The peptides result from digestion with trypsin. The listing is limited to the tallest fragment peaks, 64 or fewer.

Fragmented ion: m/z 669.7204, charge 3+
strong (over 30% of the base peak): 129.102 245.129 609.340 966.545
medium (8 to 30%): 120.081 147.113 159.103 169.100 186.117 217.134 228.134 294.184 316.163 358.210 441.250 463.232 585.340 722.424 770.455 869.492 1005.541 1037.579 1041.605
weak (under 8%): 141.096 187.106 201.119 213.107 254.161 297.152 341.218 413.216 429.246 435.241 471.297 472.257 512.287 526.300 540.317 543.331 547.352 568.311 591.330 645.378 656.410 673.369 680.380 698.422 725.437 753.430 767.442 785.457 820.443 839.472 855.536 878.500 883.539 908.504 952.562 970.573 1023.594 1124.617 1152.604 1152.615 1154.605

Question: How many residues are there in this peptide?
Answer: Peptide length = 18 residues.

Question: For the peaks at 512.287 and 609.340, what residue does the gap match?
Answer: Gap: 97.053 | Match: proline (P) | Residue mass: 97.053

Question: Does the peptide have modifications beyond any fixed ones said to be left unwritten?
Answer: No, none.

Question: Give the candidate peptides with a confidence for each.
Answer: GKPFILNLSAPFIPAFFK [very high]

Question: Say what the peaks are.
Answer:
609.340  y5
966.545  y8
245.129  internal PF
129.102  y1-18
120.081  imm. F
722.424  y6
217.134  internal PF-28
358.210  internal PFI
869.492  y7
316.163  internal APF
770.455  b7
169.100  b2-17
294.184  y2
441.250  y3
585.340  internal PFILN
1041.605  b10
228.134  internal LN
1037.579  y9
463.232  internal PAFF
147.113  y1
952.562  b9-18
698.422  internal PFILNL
673.369  internal PFIPAF
883.539  b8
753.430  b7-17
656.410  b6
543.331  b5
970.573  b9
1124.617  y10
471.297  internal PFIL
526.300  b5-17
1023.594  b10-18
429.246  internal APFI
512.287  y4
341.218  internal ILN
413.216  b4-17

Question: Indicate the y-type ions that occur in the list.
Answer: y1, y2, y3, y4, y5, y6, y7, y8, y9 and y10.